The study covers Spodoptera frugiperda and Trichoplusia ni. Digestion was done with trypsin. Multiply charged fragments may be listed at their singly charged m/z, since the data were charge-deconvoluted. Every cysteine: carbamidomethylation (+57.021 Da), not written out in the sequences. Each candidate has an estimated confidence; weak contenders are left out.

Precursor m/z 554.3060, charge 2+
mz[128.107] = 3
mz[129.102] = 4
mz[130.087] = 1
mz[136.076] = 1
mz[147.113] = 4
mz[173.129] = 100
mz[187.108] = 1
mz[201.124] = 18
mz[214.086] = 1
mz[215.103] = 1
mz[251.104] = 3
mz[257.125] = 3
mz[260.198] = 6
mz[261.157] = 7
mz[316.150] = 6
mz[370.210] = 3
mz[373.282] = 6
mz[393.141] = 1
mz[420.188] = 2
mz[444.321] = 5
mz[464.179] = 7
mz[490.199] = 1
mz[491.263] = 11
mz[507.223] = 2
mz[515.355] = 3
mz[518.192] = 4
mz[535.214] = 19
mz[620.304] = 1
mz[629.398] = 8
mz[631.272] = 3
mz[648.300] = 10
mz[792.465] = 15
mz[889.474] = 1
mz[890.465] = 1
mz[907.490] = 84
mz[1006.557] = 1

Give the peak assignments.
y_1 +K: 147.113
y_2 +I: 260.198
y_3 +I: 373.282
y_4 +A: 444.321
y_5 +A: 515.355
y_6 +N: 629.398
y_7 +Y: 792.465
y_8 +D: 907.490
y_9 +V: 1006.557
b_2 +TV: 201.124
b_3 +D: 316.150
y_1-H2O: 129.102
y_1-NH3: 130.087
y_8-H2O: 889.474
y_8-NH3: 890.465
a_2: 173.129
int VD-CO: 187.108
int VD: 215.103
int NAA: 257.125
int NAAI: 370.210
int DYN: 393.141
int YNAA: 420.188
int DYNA: 464.179
imm Y: 136.076

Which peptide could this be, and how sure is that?
TVDYNAAIIK (confident)

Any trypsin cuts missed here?
None.

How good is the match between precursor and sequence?
A theoretical m/z of 554.3059 puts the error at +0.2 ppm.